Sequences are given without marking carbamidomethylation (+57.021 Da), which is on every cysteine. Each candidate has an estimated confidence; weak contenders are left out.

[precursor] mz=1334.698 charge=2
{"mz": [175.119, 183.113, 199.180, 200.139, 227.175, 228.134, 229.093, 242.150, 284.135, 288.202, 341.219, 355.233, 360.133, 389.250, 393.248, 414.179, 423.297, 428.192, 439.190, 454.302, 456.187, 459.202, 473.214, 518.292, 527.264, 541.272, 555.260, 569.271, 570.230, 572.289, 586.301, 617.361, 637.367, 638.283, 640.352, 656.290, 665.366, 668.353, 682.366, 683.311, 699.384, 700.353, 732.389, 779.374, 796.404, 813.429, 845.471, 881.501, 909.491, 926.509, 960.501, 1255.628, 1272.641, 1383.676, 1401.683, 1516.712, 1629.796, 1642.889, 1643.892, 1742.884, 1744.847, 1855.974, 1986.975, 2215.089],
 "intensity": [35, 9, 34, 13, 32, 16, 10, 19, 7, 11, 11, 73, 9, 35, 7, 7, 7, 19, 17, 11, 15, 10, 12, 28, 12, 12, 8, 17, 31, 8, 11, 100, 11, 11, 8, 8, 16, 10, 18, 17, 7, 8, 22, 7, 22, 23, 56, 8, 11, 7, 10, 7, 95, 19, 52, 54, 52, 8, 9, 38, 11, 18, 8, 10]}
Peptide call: LLQVGGNMLLLDEPTNDLDVETLR (confidence 0.99)
Mods: none
Chemical formula: C115H194N30O40S
Matched intensity: 73%
Bonds covered: 17 of 23
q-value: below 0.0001
From protein: Energy-dependent translational throttle protein EttA (ettA, B4EY48)
Location: 458-481
Neutral mass: 2667.381 Da
Residues the ladder does not order: G5-M8, P14-N16
Fragment matches:
175.119	y1
199.180	a2
200.139	QV-CO internal
227.175	b2
228.134	QV internal
229.093	GGN internal
242.150	LQ internal
288.202	y2
341.219	LQV internal
355.233	b3
360.133	GGNM internal
389.250	y3
454.302	b4
518.292	y4
617.361	y5
656.290	PTNDLD internal
665.366	b7-NH3
732.389	y6
796.404	b8-NH3
813.429	b8
845.471	y7
909.491	b9-NH3
926.509	b9
960.501	y8
1272.641	y11
1383.676	y12-H2O
1401.683	y12
1516.712	y13
1629.796	y14
1742.884	y15
1855.974	y16
2215.089	y20

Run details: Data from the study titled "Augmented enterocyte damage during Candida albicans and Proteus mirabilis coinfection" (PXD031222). The study's record names Candida albicans and Proteus mirabilis HI4320. The sample: strain: HI4320; medium: KBM cell culture medium; treatment: none (unconditioned medium); time: 5 h. Protein cleavage by trypsin. Acquired on Q Exactive HF.